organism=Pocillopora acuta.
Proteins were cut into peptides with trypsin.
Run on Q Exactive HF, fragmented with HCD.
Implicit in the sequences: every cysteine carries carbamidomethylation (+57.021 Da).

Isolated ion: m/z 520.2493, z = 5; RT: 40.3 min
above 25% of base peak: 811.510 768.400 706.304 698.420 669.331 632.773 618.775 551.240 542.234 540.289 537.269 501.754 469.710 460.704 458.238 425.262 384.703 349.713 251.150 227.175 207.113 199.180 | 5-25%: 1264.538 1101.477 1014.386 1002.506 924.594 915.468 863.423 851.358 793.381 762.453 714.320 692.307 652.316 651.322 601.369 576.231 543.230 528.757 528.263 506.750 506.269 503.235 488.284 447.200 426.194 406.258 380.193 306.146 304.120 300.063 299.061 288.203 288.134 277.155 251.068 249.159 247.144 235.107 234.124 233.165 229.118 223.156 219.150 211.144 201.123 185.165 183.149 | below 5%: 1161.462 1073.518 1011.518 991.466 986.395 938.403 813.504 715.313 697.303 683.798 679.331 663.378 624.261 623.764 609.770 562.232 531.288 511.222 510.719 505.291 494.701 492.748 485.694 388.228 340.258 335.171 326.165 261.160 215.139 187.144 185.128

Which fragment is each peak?
288.20 → y2
425.26 → y3
540.29 → y4
669.33 → y5
335.17 → y5++
768.40 → y6
384.70 → y6++
915.47 → y7
458.24 → y7++
1002.51 → y8
501.75 → y8++
537.27 → y9++
251.15 → b2
380.19 → b3
714.32 → b6
426.19 → b7++
938.40 → b8
469.71 → b8++
1101.48 → b9
551.24 → b9++
1264.54 → b10
632.77 → b10++
706.30 → b11++
651.32 → y5-H2O
326.17 → y5-H2O++
492.75 → y8-H2O++
528.26 → y9-H2O++
528.76 → y9-NH3++
460.70 → b8-H2O++
542.23 → b9-H2O++
623.76 → b10-H2O++
624.26 → b10-NH3++
223.16 → a2
185.13 → int(IA)
201.12 → int(VE-CO)
207.11 → int(SF-CO)
219.15 → int(FV-CO)
229.12 → int(VE)
233.17 → int(FI-CO)
235.11 → int(SF)
247.14 → int(FV)
261.16 → int(FI)
288.13 → int(ASF-H2O)
306.15 → int(ASF)

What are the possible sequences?
1) LHEGYNHSYYFIASFVEDHIR (prob. 0.99)